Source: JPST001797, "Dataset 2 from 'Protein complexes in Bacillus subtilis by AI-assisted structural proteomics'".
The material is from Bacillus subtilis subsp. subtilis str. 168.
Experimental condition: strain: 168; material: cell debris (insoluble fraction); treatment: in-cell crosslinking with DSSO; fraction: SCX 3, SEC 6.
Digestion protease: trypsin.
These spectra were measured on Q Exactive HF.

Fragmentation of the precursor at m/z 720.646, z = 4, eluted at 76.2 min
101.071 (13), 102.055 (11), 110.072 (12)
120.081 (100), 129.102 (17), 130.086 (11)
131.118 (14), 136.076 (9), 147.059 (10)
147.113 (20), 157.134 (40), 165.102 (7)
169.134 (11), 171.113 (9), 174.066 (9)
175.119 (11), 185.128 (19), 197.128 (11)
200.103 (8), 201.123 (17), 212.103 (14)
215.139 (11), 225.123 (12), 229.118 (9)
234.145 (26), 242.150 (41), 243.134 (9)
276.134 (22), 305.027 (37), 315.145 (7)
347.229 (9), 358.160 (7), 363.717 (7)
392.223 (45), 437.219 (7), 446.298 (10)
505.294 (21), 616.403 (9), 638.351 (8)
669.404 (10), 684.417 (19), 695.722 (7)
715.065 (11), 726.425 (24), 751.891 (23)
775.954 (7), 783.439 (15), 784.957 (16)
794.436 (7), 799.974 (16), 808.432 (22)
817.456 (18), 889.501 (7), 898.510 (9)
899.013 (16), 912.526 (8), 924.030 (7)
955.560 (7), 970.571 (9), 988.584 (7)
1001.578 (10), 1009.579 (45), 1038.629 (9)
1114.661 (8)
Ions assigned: [(175.12, "y1 +R"), (669.40, "y6"), (726.43, "y7 +G"), (363.72, "y7++"), (912.53, "y9 +SV"), (1009.58, "y10 +P"), (505.29, "y10++"), (185.13, "b2 +AI"), (1001.58, "b9"), (1114.66, "b10 +I"), (157.13, "a2"), (212.10, "internal GPG"), (101.07, "imm Q"), (102.06, "imm E"), (110.07, "imm H")]
Plausible peptides:
  AIPDHIQIIIVGDEDQLPSVGPGQVLR | 0.90
Modifications: none
Formula: C128H211N35O40
Explained intensity: 25%
Cleavages seen: 8 of 26
Organism: Bacillus subtilis
Neutral mass: 2878.555 Da
Residues the ladder does not order: A1-I2, P3-I9, V11-L17, S19-V20, P22-L26